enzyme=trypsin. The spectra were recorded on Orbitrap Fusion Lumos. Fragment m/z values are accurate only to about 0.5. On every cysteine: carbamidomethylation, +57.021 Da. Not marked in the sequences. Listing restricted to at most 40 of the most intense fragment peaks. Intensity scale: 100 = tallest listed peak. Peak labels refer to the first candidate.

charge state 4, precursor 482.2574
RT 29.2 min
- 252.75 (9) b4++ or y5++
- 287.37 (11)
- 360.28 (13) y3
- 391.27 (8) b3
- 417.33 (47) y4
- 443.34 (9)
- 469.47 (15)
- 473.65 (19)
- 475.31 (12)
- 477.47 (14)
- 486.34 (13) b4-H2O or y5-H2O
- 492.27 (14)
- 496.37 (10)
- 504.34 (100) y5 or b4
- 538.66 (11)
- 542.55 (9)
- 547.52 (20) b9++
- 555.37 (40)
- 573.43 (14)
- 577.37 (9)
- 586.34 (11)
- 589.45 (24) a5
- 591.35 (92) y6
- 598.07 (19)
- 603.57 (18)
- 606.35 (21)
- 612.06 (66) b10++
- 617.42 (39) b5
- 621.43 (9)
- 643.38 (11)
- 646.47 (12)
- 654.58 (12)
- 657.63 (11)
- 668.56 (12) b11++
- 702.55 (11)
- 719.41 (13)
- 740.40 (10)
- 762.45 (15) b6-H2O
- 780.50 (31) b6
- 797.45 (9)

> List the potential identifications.
KFDLIYKGQELSSGGQR [99%]

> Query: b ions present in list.
b3, b5, b6, b9, b10 and b11.

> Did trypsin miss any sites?
No cut occurred after K1 and K7, so the count is 2.

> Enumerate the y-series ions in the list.
y3, y4 and y6.

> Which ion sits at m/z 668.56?
m/z 668.56 corresponds to b11++, i.e. the first 11 residues (KFDLIYKGQEL), charge 2+.